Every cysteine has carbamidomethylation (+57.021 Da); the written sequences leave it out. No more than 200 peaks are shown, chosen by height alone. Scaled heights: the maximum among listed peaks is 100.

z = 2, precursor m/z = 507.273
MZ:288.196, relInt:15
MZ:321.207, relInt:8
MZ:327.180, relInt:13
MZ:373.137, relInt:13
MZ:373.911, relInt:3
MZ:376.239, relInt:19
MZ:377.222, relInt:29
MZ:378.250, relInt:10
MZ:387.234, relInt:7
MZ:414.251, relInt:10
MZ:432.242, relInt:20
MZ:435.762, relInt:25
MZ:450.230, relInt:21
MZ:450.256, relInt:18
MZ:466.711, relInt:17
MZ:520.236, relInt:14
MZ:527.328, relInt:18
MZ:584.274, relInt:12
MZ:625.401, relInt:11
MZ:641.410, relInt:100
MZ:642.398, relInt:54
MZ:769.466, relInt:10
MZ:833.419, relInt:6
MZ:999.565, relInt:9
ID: DEQPLKGAR (highly likely, 90%)
Modifications: none
Formula: C42H72N14O15
Share of listed intensity explained: 34%
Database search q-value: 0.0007
From protein: Adenosylhomocysteinase (ahcY, A5FJK3)
Position in protein: 45-53
Organism: Flavobacterium johnsoniae
Matched peaks: y6 (641.410) | y6++ (321.207) | y7 (769.466) | b3 (373.137) | y4-NH3 (414.251) | y5-NH3 (527.328)

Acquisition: Material from Flavobacterium johnsoniae was analysed. Sample details: medium: CYE medium. Peptides were produced with trypsin as the protease. Which instrument? timsTOF Pro.